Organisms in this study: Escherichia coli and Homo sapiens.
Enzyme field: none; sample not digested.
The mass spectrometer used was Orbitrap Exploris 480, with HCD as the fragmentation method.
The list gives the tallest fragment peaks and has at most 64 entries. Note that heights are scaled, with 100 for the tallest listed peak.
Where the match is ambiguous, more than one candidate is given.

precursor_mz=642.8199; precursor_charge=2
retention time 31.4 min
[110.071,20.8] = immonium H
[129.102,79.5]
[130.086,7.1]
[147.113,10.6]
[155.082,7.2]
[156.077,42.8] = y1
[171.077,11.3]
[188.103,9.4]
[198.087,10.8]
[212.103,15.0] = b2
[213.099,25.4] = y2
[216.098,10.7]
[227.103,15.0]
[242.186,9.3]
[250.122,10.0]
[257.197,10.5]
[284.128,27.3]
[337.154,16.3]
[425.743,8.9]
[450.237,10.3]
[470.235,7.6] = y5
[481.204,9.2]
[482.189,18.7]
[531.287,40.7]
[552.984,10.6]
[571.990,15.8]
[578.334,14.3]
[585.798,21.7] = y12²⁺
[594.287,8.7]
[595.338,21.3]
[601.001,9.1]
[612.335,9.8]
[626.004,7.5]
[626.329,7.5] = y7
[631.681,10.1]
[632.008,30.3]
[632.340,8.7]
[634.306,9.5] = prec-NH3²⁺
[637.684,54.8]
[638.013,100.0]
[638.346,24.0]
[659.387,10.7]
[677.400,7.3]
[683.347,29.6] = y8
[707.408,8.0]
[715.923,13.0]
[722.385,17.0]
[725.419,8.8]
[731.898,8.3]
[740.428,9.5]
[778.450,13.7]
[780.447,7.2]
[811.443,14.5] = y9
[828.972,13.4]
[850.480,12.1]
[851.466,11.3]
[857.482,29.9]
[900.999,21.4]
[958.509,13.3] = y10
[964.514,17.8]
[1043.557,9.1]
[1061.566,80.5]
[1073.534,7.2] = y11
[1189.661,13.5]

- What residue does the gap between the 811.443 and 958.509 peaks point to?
  It works out to 147.066, which fits phenylalanine (F) (residue mass 147.068).

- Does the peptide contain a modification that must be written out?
  None to report.

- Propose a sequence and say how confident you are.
  NPDFKGGVSVAGH - 99%

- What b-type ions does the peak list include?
  b2.